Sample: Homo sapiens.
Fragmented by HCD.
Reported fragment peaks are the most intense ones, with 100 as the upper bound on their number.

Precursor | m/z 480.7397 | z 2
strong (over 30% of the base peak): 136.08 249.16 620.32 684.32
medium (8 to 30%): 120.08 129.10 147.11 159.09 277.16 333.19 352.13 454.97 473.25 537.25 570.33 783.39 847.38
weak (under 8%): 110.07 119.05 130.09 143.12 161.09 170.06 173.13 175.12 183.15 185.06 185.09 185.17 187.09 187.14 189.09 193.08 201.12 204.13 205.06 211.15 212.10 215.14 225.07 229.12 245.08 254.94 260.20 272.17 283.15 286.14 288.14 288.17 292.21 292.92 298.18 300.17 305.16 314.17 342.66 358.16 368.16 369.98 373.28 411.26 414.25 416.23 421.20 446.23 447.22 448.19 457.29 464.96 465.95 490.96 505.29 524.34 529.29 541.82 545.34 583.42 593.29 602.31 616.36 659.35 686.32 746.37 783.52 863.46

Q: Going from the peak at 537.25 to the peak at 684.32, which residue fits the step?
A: The spacing comes out at 147.07. That corresponds to phenylalanine (F), residue mass 147.07.

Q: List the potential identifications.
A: LYFGM[+15.9949]WK - 98%

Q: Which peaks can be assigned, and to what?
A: 120.08 [F immonium], 129.10 [y_1-H2O], 130.09 [y_1-NH3], 136.08 [Y immonium], 147.11 [y_1], 159.09 [W immonium], 205.06 [int(GM[+15.9949])], 249.16 [a_2], 277.16 [b_2], 333.19 [y_2], 342.66 [y_5^2+], 352.13 [int(FGM[+15.9949])], 368.16 [int(YFG)], 473.25 [y_4-CH4SO], 537.25 [y_4], 620.32 [y_5-CH4SO], 684.32 [y_5], 783.39 [y_6-CH4SO], 847.38 [y_6]

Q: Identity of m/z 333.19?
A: The ion at m/z 333.19 is y_2, corresponding to the last 2 residues (WK), charge 1+.

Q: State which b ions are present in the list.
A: b2.